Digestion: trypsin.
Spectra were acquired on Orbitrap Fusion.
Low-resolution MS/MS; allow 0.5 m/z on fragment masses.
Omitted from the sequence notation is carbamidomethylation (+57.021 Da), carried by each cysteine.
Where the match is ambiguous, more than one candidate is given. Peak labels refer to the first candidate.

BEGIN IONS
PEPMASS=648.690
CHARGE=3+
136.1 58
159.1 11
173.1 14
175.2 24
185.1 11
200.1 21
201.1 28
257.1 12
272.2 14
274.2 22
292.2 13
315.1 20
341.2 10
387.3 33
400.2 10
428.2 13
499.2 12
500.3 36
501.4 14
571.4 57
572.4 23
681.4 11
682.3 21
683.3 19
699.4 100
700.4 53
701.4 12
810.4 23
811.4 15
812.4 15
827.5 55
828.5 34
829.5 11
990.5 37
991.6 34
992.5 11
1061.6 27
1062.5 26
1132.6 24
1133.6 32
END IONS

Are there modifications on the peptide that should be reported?
No, nothing to report.

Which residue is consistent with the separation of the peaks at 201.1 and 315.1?
The gap comes to 114.0. The residue that fits is asparagine (N), residue mass 114.0.

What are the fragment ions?
y1 +R 175.2
y2 +V 274.2
y3 +L 387.3
y4 +L 500.3
y5 +A 571.4
y6 +Q 699.4
y7 +Q 827.5
y8 +Y 990.5
y9 +A 1061.6
y10 +A 1132.6
b2 +AE 201.1
b3 +N 315.1
b4 +I 428.2
y2-17 257.1
y7-17 810.4
a2 173.1
a4 400.2
y6-18 or b7-18 681.4
b7-17 or y6-17 682.3
imm Y 136.1
y4 iso1 501.4
y5 iso1 572.4
y6 iso1 700.4
y7-17 iso1 811.4
y7 iso1 828.5

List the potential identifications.
1) AENIEAAIAAYQQALLVR (99%)

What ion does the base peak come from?
m/z 699.4 = y6; the last 6 residues (QALLVR), charge 1+.